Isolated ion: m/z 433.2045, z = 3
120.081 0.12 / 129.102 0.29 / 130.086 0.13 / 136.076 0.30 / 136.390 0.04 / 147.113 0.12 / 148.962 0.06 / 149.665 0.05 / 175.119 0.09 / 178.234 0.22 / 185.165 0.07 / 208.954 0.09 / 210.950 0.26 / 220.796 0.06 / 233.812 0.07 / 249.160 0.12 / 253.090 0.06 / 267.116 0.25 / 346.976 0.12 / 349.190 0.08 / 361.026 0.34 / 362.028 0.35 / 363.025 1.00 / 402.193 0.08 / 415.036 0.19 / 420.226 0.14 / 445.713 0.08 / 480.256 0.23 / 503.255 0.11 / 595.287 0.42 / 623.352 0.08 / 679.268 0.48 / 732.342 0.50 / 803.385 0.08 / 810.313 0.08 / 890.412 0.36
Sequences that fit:
  MYLSAHDAYAR (confidence 99%)
Modified residues: none; Monoisotopic mass: 1296.5921 Da; Precursor mass error: -0.3 ppm; From protein: RNA exonuclease 1 homolog (LOC113499688, A0A7E5W732); Location: 672-682; Observed mass: 1296.592 Da
Fragment matches: imm. Y at 136.076, y1 at 175.119, a2 at 267.116, y7++ at 402.193, y8++ at 445.713, y4 at 480.256, y5 at 595.287, y6 at 732.342, y7 at 803.385, y8 at 890.412

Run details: Species in the dataset: Spodoptera frugiperda and Trichoplusia ni. Recorded for this sample: strain: High Five; material: cells; extract: tryptic peptides, high pH reversed-phase prefractionated; method: MaxQuant Andromeda peak list, HCD FTMS. Proteolytic enzyme: trypsin. These are deconvoluted peaks, so an ion of higher charge, the precursor included, can appear at its 1+ m/z.